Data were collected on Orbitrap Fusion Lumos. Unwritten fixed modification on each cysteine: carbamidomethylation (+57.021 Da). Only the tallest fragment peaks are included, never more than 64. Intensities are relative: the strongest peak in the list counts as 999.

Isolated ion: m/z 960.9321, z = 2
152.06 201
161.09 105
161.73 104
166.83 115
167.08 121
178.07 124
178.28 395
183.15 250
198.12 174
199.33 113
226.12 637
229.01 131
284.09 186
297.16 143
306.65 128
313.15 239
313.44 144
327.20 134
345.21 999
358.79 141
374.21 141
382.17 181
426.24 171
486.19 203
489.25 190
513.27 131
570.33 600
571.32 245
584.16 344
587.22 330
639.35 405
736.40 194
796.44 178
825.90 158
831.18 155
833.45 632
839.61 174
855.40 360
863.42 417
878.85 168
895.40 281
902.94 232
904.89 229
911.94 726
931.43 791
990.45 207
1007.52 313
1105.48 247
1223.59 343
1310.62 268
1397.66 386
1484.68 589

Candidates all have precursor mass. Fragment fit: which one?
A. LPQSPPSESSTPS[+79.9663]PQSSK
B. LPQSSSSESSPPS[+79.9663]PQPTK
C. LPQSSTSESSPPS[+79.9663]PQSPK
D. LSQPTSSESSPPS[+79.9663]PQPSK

It is B, LPQSSSSESSPPS[+79.9663]PQPTK. Looking at matched b and y ions, we get 1 for A, 7 for B, 2 for C and 1 for D.

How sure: 99%
Peak annotations: 183.15 a2+, 198.12 internal PQ-CO, 226.12 internal PQ, 313.15 internal PQS, 327.20 y3-H2O+, 345.21 y3+, 426.24 b4+, 513.27 b5+, 570.33 y5+, 571.32 y5+ isotope, 587.22 internal PPS[+79.9663]PQ, 639.35 y6-H3PO4+, 736.40 y7-H3PO4+, 833.45 y8-H3PO4+, 855.40 y17-H3PO4++, 911.94 precursor-H3PO4++, 931.43 y8+, 990.45 b10+, 1007.52 y10-H3PO4+, 1105.48 y10+, 1223.59 y12-H3PO4+, 1310.62 y13-H3PO4+, 1397.66 y14-H3PO4+, 1484.68 y15-H3PO4+